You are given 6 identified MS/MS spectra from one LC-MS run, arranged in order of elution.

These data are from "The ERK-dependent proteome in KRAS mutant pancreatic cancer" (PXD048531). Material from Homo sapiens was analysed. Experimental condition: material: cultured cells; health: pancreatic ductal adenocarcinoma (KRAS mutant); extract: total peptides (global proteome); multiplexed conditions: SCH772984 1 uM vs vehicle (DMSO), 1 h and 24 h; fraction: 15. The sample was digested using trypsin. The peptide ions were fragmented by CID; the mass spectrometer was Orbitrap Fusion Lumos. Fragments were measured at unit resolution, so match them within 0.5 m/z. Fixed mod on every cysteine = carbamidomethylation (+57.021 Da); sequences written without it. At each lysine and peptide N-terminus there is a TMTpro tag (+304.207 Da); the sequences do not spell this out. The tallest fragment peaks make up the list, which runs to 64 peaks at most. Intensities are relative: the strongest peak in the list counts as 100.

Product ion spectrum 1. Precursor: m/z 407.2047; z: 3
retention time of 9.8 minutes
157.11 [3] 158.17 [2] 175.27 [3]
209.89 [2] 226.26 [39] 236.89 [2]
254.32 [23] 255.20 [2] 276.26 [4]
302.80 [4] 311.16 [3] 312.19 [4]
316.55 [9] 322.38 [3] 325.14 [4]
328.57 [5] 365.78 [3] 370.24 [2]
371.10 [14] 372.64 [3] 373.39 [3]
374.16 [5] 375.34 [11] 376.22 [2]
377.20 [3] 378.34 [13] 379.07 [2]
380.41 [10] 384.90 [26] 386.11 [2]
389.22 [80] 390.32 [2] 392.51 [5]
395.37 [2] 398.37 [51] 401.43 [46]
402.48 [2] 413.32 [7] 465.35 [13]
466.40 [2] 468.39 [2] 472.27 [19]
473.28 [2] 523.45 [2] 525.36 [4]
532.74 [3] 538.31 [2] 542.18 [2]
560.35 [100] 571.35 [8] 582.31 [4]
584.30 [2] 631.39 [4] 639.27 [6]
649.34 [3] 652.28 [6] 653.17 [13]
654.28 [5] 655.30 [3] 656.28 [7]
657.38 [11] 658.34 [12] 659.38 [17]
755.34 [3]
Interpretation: CPSVCHR [0.99]
Fragment ions: 175.27 -> y1 | 312.19 -> y2 | 378.34 -> y6++ | 401.43 -> precursor-H2O+++ | 465.35 -> b1 | 466.40 -> b1 isotope | 472.27 -> y3 | 473.28 -> y3 isotope | 571.35 -> y4 | 631.39 -> b3-H2O | 649.34 -> b3 | 658.34 -> y5 | 755.34 -> y6

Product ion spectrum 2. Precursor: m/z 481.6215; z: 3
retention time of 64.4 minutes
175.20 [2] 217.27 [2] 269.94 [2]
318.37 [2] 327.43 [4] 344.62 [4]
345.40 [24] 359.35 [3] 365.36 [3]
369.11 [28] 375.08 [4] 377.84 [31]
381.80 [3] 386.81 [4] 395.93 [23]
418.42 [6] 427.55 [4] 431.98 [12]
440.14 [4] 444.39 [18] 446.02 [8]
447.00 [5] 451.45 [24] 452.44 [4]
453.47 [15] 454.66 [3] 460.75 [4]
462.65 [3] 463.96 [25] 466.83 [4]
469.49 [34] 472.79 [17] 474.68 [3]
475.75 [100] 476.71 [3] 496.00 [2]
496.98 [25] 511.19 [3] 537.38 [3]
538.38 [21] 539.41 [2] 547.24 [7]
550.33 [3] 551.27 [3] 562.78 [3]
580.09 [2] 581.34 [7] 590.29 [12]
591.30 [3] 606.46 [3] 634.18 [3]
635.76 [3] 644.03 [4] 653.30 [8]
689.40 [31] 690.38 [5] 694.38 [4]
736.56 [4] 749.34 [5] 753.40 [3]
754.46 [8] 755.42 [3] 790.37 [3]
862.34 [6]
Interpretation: WVVTDSK [0.99]
Fragment ions: 345.40 -> b3++ | 369.11 -> y4-H2O++ or y4-NH3++ | 377.84 -> y4++ | 395.93 -> b4++ | 444.39 -> b5-H2O++ | 451.45 -> y1 | 452.44 -> y1 isotope | 453.47 -> b5++ | 475.75 -> precursor-H2O+++ | 496.98 -> b6++ | 538.38 -> y2 | 539.41 -> y2 isotope | 590.29 -> b2 | 591.30 -> b2 isotope | 653.30 -> y3 | 689.40 -> b3 | 690.38 -> b3 isotope | 754.46 -> y4 | 755.42 -> y4 isotope | 790.37 -> b4

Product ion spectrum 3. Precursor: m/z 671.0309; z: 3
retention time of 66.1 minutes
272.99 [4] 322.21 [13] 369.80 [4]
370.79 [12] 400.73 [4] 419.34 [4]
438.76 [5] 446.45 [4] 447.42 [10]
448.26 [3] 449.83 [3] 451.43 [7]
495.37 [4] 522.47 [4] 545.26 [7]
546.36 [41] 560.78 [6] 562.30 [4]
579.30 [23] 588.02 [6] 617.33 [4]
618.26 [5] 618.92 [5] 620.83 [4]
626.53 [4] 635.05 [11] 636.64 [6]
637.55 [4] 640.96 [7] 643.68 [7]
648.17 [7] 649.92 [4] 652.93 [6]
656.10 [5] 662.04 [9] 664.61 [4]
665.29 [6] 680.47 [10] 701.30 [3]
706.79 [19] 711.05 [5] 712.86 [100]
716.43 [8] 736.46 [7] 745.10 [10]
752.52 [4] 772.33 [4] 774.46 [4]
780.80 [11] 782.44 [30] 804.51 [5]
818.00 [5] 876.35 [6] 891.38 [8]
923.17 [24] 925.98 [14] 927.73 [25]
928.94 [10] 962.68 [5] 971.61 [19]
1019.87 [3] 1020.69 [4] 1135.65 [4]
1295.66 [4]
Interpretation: VVECVMLCHGAK [0.99]
Fragment ions: 451.43 -> y1 | 495.37 -> y6++ | 522.47 -> y2 | 560.78 -> y7++ | 562.30 -> y3-NH3 | 579.30 -> y3 | 716.43 -> y4 | 745.10 -> b10++ | 774.46 -> b4-H2O | 780.80 -> b11++ | 804.51 -> y11++ | 876.35 -> y5 | 891.38 -> b5 | 1135.65 -> b7 | 1295.66 -> b8

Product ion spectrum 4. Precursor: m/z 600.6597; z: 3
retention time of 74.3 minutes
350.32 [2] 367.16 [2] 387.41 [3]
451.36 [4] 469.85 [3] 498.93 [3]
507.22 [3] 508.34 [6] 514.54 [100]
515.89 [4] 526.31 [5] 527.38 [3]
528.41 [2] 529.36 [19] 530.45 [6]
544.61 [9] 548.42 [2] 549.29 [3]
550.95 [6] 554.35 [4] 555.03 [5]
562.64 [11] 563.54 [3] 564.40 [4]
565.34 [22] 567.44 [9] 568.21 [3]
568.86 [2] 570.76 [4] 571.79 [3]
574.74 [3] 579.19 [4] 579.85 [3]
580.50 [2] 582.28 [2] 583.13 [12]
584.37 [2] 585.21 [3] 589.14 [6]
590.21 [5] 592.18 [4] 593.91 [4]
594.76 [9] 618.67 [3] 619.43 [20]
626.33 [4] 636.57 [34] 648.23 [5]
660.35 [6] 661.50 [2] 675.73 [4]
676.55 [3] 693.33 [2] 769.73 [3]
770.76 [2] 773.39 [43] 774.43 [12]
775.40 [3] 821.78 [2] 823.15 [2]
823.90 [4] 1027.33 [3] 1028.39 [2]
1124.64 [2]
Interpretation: EPELPCGLAPAVSR [0.90]
Fragment ions: 514.54 -> y10++ | 529.36 -> y5 | 530.45 -> y5 isotope | 544.61 -> b7++ | 562.64 -> y11-NH3++ | 594.76 -> precursor-H2O+++ | 636.57 -> b9++ | 660.35 -> b3 | 661.50 -> b3 isotope | 773.39 -> b4 | 774.43 -> b4 isotope

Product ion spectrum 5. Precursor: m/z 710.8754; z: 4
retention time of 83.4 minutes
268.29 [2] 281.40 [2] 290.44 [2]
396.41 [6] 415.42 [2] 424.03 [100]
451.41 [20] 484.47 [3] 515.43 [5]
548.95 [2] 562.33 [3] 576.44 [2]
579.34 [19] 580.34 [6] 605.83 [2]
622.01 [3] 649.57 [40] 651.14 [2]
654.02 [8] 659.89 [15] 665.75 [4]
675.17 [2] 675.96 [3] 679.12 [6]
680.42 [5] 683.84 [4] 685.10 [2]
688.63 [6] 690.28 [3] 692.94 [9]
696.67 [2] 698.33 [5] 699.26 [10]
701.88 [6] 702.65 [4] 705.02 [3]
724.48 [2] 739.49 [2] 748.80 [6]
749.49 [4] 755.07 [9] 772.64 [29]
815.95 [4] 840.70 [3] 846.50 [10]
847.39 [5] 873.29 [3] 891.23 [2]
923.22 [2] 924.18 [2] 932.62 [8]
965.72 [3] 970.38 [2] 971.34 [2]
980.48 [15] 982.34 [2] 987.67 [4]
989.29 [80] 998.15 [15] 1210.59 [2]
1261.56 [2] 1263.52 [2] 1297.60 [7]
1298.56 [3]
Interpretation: YLQEEENSPPSDSTIPGIQK [0.90]
Fragment ions: 424.03 -> y5++ | 451.41 -> y1 | 562.33 -> y2-NH3 | 579.34 -> y2 | 580.34 -> y2 isotope | 649.57 -> b8++ | 749.49 -> y4 | 772.64 -> y12++ | 815.95 -> y13++ | 846.50 -> y5 | 932.62 -> b14-H2O++ | 989.29 -> b15-H2O++ | 998.15 -> b15++ | 1210.59 -> b7 | 1297.60 -> b8 | 1298.56 -> b8 isotope

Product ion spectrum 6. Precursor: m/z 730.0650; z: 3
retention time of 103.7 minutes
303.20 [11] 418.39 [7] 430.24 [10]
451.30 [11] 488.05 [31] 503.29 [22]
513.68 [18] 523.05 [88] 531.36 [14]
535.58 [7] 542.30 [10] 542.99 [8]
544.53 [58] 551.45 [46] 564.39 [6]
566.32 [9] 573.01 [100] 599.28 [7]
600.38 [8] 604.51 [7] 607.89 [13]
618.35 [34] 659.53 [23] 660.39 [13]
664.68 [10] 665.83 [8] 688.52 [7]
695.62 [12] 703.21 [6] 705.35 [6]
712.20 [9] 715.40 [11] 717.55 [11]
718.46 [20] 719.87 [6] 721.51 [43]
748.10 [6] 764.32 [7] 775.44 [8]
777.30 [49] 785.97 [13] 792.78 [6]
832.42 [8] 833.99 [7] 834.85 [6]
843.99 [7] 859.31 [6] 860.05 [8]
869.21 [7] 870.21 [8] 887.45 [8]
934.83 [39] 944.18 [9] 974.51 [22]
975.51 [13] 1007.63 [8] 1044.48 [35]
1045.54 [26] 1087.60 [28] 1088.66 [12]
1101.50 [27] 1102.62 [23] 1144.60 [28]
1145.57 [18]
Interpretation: LLQAEDLGPDTLDSLQR [0.99]
Fragment ions: 303.20 -> y2 | 418.39 -> b1 | 503.29 -> y4 | 523.05 -> y9++ | 531.36 -> b2 | 542.30 -> y10-H2O++ | 544.53 -> b7++ | 551.45 -> y10++ | 573.01 -> b8++ | 600.38 -> y5-H2O | 607.89 -> y11++ | 618.35 -> y5 | 659.53 -> b3 | 785.97 -> b12++ | 832.42 -> y7 | 887.45 -> b14++ | 934.83 -> b15-H2O++ | 974.51 -> b6 | 975.51 -> b6 isotope | 1007.63 -> b16++ | 1044.48 -> y9 | 1045.54 -> y9 isotope | 1087.60 -> b7 | 1088.66 -> b7 isotope | 1101.50 -> y10 | 1102.62 -> y10 isotope | 1144.60 -> b8 | 1145.57 -> b8 isotope